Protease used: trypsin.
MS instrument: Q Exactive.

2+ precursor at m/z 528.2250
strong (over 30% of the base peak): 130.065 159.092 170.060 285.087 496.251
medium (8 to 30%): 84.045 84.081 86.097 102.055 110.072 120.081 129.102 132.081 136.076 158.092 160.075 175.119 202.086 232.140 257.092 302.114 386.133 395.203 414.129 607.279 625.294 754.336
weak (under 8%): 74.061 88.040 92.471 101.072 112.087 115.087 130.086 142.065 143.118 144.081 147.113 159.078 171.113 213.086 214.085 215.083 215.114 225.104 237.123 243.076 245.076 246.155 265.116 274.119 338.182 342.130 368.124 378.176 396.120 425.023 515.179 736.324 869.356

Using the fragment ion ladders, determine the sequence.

Taking the precursor at m/z 528.2250 with its charge of 2+, we get a neutral mass of 1054.435 Da.

Take water plus a proton (19.018) as the start and read the y series from the C-terminus:
y1 175.119: +156.101 = R
y2 232.140: +57.021 = G
y3 395.203: +163.063 = Y
y4 496.251: +101.048 = T
y5 625.294: +129.043 = E
y6 754.336: +129.042 = E
y7 869.356: +115.020 = D
From the last y ion up to MH+: 186.09 = W

The match is the peptide WDEETYGR. Its calculated mass is 1054.436 Da.

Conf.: high
Fragment annotation:
| m/z | ion |
|---|---|
| 175.119 | y(1) |
| 232.140 | y(2) |
| 395.203 | y(3) |
| 496.251 | y(4) |
| 625.294 | y(5) |
| 754.336 | y(6) |
| 869.356 | y(7) |
| 302.114 | b(2) |
| 158.092 | y(1)-NH3 |
| 215.114 | y(2)-NH3 |
| 378.176 | y(3)-NH3 |
| 607.279 | y(5)-H2O |
| 736.324 | y(6)-H2O |
| 274.119 | a(2) |
| 237.123 | internal TY-CO |
| 245.076 | internal DE |
| 265.116 | internal TY |
| 74.061 | imm. T |
| 84.045 | imm. E-H2O |
| 88.040 | imm. D |
| 102.055 | imm. E |
| 112.087 | imm. R-NH3 |
| 136.076 | imm. Y |
| 159.092 | imm. W |